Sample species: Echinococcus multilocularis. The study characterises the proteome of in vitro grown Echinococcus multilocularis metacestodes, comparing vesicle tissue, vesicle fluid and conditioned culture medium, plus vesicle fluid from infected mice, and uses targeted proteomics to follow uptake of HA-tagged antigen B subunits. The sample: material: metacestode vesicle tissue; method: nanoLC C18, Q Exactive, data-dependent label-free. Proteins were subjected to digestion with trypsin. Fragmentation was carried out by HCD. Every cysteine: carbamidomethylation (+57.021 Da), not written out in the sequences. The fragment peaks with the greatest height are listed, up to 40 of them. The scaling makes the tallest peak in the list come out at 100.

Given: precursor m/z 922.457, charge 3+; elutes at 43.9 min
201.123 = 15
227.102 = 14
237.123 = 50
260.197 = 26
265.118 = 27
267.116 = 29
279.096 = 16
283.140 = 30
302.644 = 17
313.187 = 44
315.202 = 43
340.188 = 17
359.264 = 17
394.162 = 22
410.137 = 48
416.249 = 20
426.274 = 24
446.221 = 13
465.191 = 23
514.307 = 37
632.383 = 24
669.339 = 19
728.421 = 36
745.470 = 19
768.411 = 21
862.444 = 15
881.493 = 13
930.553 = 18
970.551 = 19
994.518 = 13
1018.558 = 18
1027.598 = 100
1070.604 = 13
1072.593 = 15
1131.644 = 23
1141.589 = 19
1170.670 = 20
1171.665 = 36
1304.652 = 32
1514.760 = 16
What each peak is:
237.123  a2
260.197  y2
265.118  b2
283.140  internal PGQ
359.264  y3
394.162  b3
465.191  b4
514.307  y9^2
632.383  y5
669.339  internal PGQLCI
745.470  y6
930.553  y8
1027.598  y9
1514.760  y14
Peptide: TYEAVGYLGPSLGADDEPGQLCIVLK
Chance of being right: 90%
Modifications: only the fixed ones
Monoisotopic mass: 2764.3629 Da
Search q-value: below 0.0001
Protein: Synaptotagmin 2 (EmuJ_001009500, A0A068YJD2)
Residues: 228-253
Measured neutral mass: 2764.349 Da